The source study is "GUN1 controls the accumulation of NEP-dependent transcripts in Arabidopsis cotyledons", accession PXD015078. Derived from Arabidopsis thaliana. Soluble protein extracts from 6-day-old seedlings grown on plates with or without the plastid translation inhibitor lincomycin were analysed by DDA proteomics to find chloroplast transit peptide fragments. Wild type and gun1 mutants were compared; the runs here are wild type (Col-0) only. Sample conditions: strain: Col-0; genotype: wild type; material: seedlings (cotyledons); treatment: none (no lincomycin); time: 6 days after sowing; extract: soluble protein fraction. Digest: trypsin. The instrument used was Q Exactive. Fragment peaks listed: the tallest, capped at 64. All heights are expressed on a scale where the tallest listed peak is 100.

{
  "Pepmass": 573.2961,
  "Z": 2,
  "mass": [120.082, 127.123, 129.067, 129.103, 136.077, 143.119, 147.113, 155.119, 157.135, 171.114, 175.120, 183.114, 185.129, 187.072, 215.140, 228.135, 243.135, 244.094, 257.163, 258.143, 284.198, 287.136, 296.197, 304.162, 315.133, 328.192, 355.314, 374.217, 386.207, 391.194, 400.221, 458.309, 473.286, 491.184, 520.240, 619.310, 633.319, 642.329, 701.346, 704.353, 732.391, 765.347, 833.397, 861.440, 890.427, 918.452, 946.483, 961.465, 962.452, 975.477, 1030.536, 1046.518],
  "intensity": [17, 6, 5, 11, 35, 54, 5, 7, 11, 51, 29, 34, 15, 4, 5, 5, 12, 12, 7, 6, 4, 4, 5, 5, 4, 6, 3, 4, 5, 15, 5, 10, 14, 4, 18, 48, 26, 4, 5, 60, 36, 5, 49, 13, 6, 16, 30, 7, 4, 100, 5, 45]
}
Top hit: VAGGEIVESER (confident, 99%)
Formula: C47H80N14O19
Calculated monoisotopic mass: 1144.5724 Da
Share of listed intensity explained: 54%
Cleavages seen: 10 of 10
Precursor neutral mass: 1144.578 Da
Stretches of unproven order: none
Identified fragments:
- 129.067: AG internal
- 143.119: a(2)
- 171.114: b(2)
- 175.120: y(1)
- 187.072: GE internal
- 215.140: EI-CO internal
- 228.135: b(3)
- 243.135: EI internal
- 244.094: GGE internal
- 287.136: y(2)-NH3
- 304.162: y(2)
- 315.133: AGGE internal
- 391.194: y(3)
- 520.240: y(4)
- 619.310: y(5)
- 732.391: y(6)
- 861.440: y(7)
- 918.452: y(8)
- 975.477: y(9)
- 1046.518: y(10)